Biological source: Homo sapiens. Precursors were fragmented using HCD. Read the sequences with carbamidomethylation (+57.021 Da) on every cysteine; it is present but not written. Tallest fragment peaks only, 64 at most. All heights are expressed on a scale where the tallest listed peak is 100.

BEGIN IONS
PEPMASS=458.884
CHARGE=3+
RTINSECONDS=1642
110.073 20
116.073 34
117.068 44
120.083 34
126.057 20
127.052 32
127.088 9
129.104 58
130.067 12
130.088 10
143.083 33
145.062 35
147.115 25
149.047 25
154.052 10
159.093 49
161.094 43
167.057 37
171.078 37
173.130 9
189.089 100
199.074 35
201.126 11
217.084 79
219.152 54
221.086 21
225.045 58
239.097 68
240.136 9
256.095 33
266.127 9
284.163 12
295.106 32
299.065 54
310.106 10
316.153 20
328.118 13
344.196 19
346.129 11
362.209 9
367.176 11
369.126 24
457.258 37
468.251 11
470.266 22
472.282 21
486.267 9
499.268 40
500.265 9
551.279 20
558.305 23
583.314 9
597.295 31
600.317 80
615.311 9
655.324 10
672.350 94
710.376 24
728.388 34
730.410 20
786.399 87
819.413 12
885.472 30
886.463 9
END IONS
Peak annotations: 147.12 is y1 | 362.21 is y3 | 499.27 is y4 | 600.32 is y5 | 786.40 is y6 | 885.47 is y7 | 551.28 is y9++ | 145.06 is b2 | 129.10 is y1-H2O | 130.09 is y1-NH3 | 344.20 is y3-H2O | 127.05 is b2-H2O | 256.10 is b3-H2O | 117.07 is a2 | 316.15 is internal SEV | 328.12 is internal ESE-H2O | 346.13 is internal ESE | 367.18 is internal THQ | 110.07 is imm(H) | 159.09 is imm(W)
Rank 1: GSESEVWTHQSK
Confidence in the match: confident, 99%
PTMs: none | Monoisotopic mass: 1373.6212 Da | Explained intensity: 34% | Bond coverage: 8 of 11 | From protein: Protein SGT1 homolog (SUGT1, Q9Y2Z0) | Taxon: Homo sapiens | Measured neutral mass: 1373.630 Da | Order taken from the database: G1-S2, S4-E5, Q10-S11